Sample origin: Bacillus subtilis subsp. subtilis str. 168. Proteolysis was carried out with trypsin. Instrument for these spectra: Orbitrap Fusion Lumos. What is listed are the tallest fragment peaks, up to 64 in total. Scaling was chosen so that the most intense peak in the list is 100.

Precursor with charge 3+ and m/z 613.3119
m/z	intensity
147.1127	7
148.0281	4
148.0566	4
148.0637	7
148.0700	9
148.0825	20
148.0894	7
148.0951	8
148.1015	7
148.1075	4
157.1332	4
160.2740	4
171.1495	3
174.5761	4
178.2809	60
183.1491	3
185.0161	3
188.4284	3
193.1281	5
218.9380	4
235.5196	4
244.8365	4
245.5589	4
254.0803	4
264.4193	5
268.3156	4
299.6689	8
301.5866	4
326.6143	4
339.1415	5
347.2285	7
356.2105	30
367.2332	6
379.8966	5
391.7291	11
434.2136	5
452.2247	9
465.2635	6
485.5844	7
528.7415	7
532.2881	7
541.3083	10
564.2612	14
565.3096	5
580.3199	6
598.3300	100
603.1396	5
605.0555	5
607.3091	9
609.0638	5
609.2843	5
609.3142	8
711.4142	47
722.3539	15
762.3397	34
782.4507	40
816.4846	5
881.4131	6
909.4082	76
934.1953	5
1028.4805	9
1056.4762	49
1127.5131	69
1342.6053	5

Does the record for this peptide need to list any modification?
Yes, it has cyclisation to pyroglutamate on the N-terminus.

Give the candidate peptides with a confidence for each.
#1 (pyro)-QIGIHDDFFALGGHSLK - secure

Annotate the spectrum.
y1: 147.1127
y6²⁺: 299.6689
int GGHS: 339.1415
y3: 347.2285
y7²⁺: 356.2105
y8²⁺: 391.7291
y9²⁺: 465.2635
b9²⁺: 528.7415
b5: 532.2881
y5: 541.3083
b10²⁺: 564.2612
y6-H2O: 580.3199
y6: 598.3300
prec-H2O³⁺: 607.3091
y7: 711.4142
y13²⁺: 722.3539
b7: 762.3397
y8: 782.4507
a8: 881.4131
b8: 909.4082
a9: 1028.4805
b9: 1056.4762
b10: 1127.5131